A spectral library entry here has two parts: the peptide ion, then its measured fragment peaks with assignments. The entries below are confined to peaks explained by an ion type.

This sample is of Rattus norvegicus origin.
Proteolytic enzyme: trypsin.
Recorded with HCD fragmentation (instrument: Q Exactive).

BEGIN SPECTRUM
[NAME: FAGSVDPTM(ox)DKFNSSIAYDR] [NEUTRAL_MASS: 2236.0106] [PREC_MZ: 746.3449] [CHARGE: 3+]
Mz 1315.634 Int 16 (y11)
Mz 1200.611 Int 11 (y10)
Mz 1072.502 Int 33 (y9)
Mz 1045.475 Int 8 (y19²⁺)
Mz 1009.956 Int 13 (y18²⁺)
Mz 977.961 Int 11 (y18-CH4SO²⁺)
Mz 925.439 Int 28 (y8)
Mz 888.397 Int 15 (y15²⁺)
Mz 856.400 Int 5 (y15-CH4SO²⁺)
Mz 830.885 Int 53 (y14²⁺)
Mz 822.379 Int 7 (y14-NH3²⁺)
Mz 821.878 Int 6 (y14-H2O²⁺)
Mz 811.391 Int 21 (y7)
Mz 798.887 Int 28 (y14-CH4SO²⁺)
Mz 782.347 Int 5 (y13²⁺)
Mz 724.364 Int 14 (y6)
Mz 637.329 Int 12 (y5)
Mz 524.245 Int 27 (y4)
Mz 461.170 Int 10 (internal DPTM(ox))
Mz 453.209 Int 12 (y3)
Mz 363.166 Int 12 (b4)
Mz 359.155 Int 12 (internal GSVD)
Mz 345.155 Int 18 (b4-H2O)
Mz 335.172 Int 6 (a4)
Mz 290.146 Int 10 (y2)
Mz 276.135 Int 21 (b3)
Mz 244.130 Int 6 (internal DK)
Mz 219.113 Int 69 (b2)
Mz 216.098 Int 9 (internal AGS)
Mz 215.103 Int 5 (internal VD)
Mz 198.088 Int 6 (internal AGS-H2O)
Mz 191.118 Int 100 (a2)
Mz 175.119 Int 30 (y1)
Mz 145.061 Int 8 (internal GS)
END SPECTRUM
Reliability: near certain, 99%

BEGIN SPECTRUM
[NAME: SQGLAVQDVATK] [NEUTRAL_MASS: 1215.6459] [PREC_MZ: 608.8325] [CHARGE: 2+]
Mz 1001.562 Int 99 (y10)
Mz 944.537 Int 9 (y9)
Mz 831.452 Int 84 (y8)
Mz 760.422 Int 38 (y7)
Mz 661.346 Int 25 (y6)
Mz 644.320 Int 11 (y6-NH3)
Mz 533.297 Int 19 (y5)
Mz 418.268 Int 11 (y4)
Mz 319.197 Int 21 (y3)
Mz 299.172 Int 15 (internal QGL)
Mz 273.120 Int 75 (b3)
Mz 256.092 Int 12 (b3-NH3)
Mz 248.160 Int 43 (y2)
Mz 242.149 Int 19 (internal GLA)
Mz 230.149 Int 9 (y2-H2O)
Mz 216.098 Int 100 (b2)
Mz 199.072 Int 19 (b2-NH3)
Mz 198.086 Int 10 (b2-H2O)
Mz 171.112 Int 10 (internal GL)
Mz 147.113 Int 66 (y1)
Mz 143.118 Int 13 (internal GL-CO)
END SPECTRUM
Reliability: near certain, 99%

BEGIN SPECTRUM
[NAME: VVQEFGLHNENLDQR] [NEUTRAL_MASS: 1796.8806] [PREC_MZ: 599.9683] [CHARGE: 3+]
Mz 1342.649 Int 4 (y11)
Mz 1195.584 Int 8 (y10)
Mz 1025.474 Int 26 (y8)
Mz 888.416 Int 26 (y7)
Mz 871.394 Int 4 (y7-NH3)
Mz 849.904 Int 4 (y14²⁺)
Mz 800.381 Int 4 (y13²⁺)
Mz 791.868 Int 18 (y13-NH3²⁺)
Mz 791.375 Int 7 (y13-H2O²⁺)
Mz 774.373 Int 12 (y6)
Mz 736.348 Int 4 (y12²⁺)
Mz 727.844 Int 4 (y12-NH3²⁺)
Mz 672.336 Int 7 (y11²⁺ isotope)
Mz 671.829 Int 5 (y11²⁺)
Mz 645.331 Int 9 (y5)
Mz 598.292 Int 5 (y10²⁺)
Mz 531.289 Int 4 (y4)
Mz 513.245 Int 9 (y8²⁺)
Mz 418.204 Int 9 (y3)
Mz 327.205 Int 5 (b3)
Mz 308.172 Int 4 (internal GLH)
Mz 303.178 Int 100 (y2)
Mz 286.151 Int 8 (y2-NH3)
Mz 258.110 Int 9 (internal QE)
Mz 240.098 Int 4 (internal QE-H2O)
Mz 230.115 Int 7 (internal QE-CO)
Mz 228.135 Int 10 (internal VQ)
Mz 199.144 Int 24 (b2)
Mz 175.119 Int 16 (y1)
Mz 171.149 Int 85 (a2)
END SPECTRUM
Reliability: near certain, 99%

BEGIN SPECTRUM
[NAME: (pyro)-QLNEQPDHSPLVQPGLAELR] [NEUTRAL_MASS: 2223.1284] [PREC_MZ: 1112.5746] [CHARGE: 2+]
Mz 1936.932 Int 6 (b18)
Mz 1628.871 Int 45 (y15)
Mz 1531.810 Int 7 (y14)
Mz 1469.700 Int 34 (b13)
Mz 1451.669 Int 4 (b13-H2O)
Mz 1416.793 Int 17 (y13)
Mz 1341.646 Int 28 (b12)
Mz 1313.648 Int 3 (a12)
Mz 1279.733 Int 59 (y12)
Mz 1242.579 Int 9 (b11)
Mz 1192.703 Int 100 (y11)
Mz 1103.562 Int 19 (precursor-H2O²⁺)
Mz 1095.646 Int 3 (y10)
Mz 1032.436 Int 50 (b9)
Mz 1015.426 Int 4 (b9-NH3)
Mz 1014.437 Int 9 (b9-H2O)
Mz 1004.449 Int 12 (a9)
Mz 982.574 Int 14 (y9)
Mz 945.407 Int 29 (b8)
Mz 917.414 Int 13 (a8)
Mz 883.500 Int 45 (y8)
Mz 870.457 Int 5 (y16-NH3²⁺)
Mz 869.958 Int 3 (y16-H2O²⁺)
Mz 866.477 Int 6 (y8-NH3)
Mz 814.943 Int 19 (y15²⁺)
Mz 805.937 Int 7 (y15-H2O²⁺)
Mz 755.440 Int 76 (y7)
Mz 738.417 Int 4 (y7-NH3)
Mz 708.905 Int 7 (y13²⁺)
Mz 699.890 Int 3 (y13-H2O²⁺)
Mz 658.389 Int 4 (y6)
Mz 596.272 Int 8 (b5)
Mz 488.285 Int 8 (y4)
Mz 485.235 Int 5 (internal LNEQ)
Mz 468.208 Int 23 (b4)
Mz 437.176 Int 13 (internal PDHS)
Mz 417.249 Int 5 (y3)
Mz 372.153 Int 7 (internal NEQ)
Mz 350.146 Int 6 (internal PDH)
Mz 339.166 Int 18 (b3)
Mz 288.203 Int 23 (y2)
Mz 244.093 Int 16 (internal NE)
Mz 225.099 Int 7 (internal HS)
Mz 197.129 Int 3 (a2)
Mz 175.119 Int 14 (y1)
END SPECTRUM
Reliability: near certain, 99%

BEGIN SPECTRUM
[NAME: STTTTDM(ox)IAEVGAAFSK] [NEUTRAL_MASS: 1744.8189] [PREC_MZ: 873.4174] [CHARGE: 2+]
Mz 1456.695 Int 17 (y14)
Mz 1355.643 Int 29 (y13)
Mz 1254.602 Int 40 (y12)
Mz 1190.603 Int 22 (y12-CH4SO)
Mz 1139.586 Int 21 (y11)
Mz 1075.573 Int 11 (y11-CH4SO)
Mz 992.541 Int 43 (y10)
Mz 879.458 Int 100 (y9)
Mz 808.425 Int 31 (y8)
Mz 736.290 Int 9 (b7-H2O)
Mz 679.381 Int 46 (y7)
Mz 580.308 Int 84 (y6)
Mz 523.292 Int 14 (y5)
Mz 474.220 Int 11 (b5-H2O)
Mz 452.250 Int 33 (y4)
Mz 419.175 Int 9 (internal TTTD)
Mz 381.213 Int 39 (y3)
Mz 373.175 Int 22 (b4-H2O)
Mz 286.142 Int 16 (internal EVG)
Mz 272.123 Int 41 (b3-H2O)
Mz 263.070 Int 14 (internal DM(ox))
Mz 234.145 Int 38 (y2)
Mz 216.136 Int 9 (y2-H2O)
Mz 189.088 Int 21 (b2)
Mz 171.077 Int 20 (b2-H2O)
Mz 161.092 Int 12 (a2)
Mz 147.113 Int 29 (y1)
Mz 143.082 Int 8 (internal AA)
END SPECTRUM
Reliability: near certain, 99%